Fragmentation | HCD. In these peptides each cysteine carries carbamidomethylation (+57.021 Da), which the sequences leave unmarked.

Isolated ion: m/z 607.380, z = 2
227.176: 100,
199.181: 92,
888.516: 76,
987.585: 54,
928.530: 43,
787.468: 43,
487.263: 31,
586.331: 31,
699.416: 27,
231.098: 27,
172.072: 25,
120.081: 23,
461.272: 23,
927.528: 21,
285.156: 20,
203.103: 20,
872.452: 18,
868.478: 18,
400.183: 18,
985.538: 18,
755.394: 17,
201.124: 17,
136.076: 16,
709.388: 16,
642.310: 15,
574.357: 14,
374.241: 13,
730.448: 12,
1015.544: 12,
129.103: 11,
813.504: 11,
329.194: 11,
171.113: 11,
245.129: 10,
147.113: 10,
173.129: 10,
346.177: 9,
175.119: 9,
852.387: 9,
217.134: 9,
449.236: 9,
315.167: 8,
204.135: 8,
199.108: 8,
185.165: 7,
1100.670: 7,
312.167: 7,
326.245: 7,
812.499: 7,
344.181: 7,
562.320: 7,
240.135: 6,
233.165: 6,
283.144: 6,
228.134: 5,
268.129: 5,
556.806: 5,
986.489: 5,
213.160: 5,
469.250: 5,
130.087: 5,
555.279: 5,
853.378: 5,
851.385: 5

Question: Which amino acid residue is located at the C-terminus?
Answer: K, that is, lysine.

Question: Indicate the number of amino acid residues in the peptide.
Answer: Residues: 13.

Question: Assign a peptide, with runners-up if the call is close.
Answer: ILVTGGVISGIGK [99%]

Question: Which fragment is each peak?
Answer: [(227.176, "b_2"), (199.181, "a_2"), (888.516, "y_10"), (987.585, "y_11"), (787.468, "y_9"), (461.272, "y_5"), (201.124, "VT internal"), (574.357, "y_6"), (374.241, "y_4"), (730.448, "y_8"), (129.103, "y_1-18"), (171.113, "GI internal"), (147.113, "y_1"), (173.129, "VT-28 internal"), (315.167, "VTGG internal"), (204.135, "y_2"), (185.165, "LV-28 internal"), (1100.670, "y_12"), (326.245, "b_3"), (228.134, "GIG internal"), (213.160, "LV internal"), (130.087, "y_1-17")]

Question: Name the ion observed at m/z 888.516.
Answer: m/z 888.516 corresponds to y_10, i.e. the last 10 residues (TGGVISGIGK), charge 1+.